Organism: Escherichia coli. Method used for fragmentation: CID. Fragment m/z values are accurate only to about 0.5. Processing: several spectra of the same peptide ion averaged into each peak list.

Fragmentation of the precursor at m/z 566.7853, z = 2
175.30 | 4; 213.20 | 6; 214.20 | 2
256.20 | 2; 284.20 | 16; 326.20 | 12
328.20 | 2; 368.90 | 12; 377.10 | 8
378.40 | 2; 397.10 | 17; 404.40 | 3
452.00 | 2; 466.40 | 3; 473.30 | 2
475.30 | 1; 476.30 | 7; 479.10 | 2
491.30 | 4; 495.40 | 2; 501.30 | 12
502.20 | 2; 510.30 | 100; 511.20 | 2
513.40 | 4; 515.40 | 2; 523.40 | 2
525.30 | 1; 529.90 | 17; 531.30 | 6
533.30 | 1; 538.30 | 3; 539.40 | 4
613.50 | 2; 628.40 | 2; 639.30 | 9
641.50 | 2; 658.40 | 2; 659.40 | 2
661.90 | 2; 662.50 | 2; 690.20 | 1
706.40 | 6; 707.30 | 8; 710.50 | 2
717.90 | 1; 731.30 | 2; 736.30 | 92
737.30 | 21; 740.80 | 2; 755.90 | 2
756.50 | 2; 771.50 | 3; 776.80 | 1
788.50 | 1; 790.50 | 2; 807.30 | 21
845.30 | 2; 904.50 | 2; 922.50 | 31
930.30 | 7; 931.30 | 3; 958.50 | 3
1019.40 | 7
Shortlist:
- LPDAPYVSDR (confidence 0.99)
Order not fixed by the main ion series: Y6-V7, S8-D9
Identified fragments: [(175.30, "y1"), (326.20, "b3"), (368.90, "y6²⁺"), (377.10, "y3"), (397.10, "b4"), (404.40, "y7²⁺"), (501.30, "y9-H2O²⁺"), (510.30, "y9²⁺"), (639.30, "y5"), (736.30, "y6"), (737.30, "y6 13C"), (756.50, "b7"), (807.30, "y7"), (922.50, "y8"), (958.50, "b9"), (1019.40, "y9")]